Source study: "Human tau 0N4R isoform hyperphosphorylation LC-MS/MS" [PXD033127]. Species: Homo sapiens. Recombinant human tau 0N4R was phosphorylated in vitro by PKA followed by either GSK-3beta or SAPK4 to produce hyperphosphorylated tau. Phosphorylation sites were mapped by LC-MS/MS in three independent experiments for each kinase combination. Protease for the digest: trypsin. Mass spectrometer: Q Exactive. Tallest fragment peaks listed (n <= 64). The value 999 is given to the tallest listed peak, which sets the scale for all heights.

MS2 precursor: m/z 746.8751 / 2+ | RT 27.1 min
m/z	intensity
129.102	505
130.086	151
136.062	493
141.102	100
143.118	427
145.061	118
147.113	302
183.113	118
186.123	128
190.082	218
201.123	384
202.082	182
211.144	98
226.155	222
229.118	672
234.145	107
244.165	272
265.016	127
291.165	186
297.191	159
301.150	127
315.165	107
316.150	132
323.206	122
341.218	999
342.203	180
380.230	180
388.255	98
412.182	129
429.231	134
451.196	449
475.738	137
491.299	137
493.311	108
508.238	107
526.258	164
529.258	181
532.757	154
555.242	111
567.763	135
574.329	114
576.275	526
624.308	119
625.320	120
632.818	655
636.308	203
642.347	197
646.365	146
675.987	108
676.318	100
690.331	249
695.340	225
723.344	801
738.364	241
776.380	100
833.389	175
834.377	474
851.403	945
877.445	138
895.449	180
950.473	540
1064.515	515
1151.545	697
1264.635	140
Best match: LDLSNVQSK(+57.02)C(+57.02)GSK
Est. probability: 90%
Modifications: carbamidomethylation on K9 and carbamidomethylation on C10
Formula: C60H105N19O23S
Error: +0.3 ppm
Bonds covered: 12 of 12
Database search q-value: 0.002
From protein: Microtubule-associated protein tau (MAPT, P10636)
Location: 599-611
Organism: Homo sapiens
Precursor neutral mass: 1491.736 Da
Ion assignments:
y1-H2O 129.102
y1-NH3 130.086
GS internal 145.061
y1 147.113
a2 201.123
SN internal 202.082
b2 229.118
y2 234.145
y3 291.165
SNV internal 301.150
LSN internal 315.165
DLS internal 316.150
b3 342.203
b4 429.231
y4 451.196
y8²⁺ 475.738
y9²⁺ 532.757
y10-NH3²⁺ 567.763
y10²⁺ 576.275
y11-NH3²⁺ 624.308
b6-NH3 625.320
y11²⁺ 632.818
y5 636.308
b6 642.347
y12²⁺ 690.331
y6 723.344
precursor-NH3²⁺ 738.364
y7-H2O 833.389
y7-NH3 834.377
y7 851.403
y8 950.473
y9 1064.515
y10 1151.545
y11 1264.635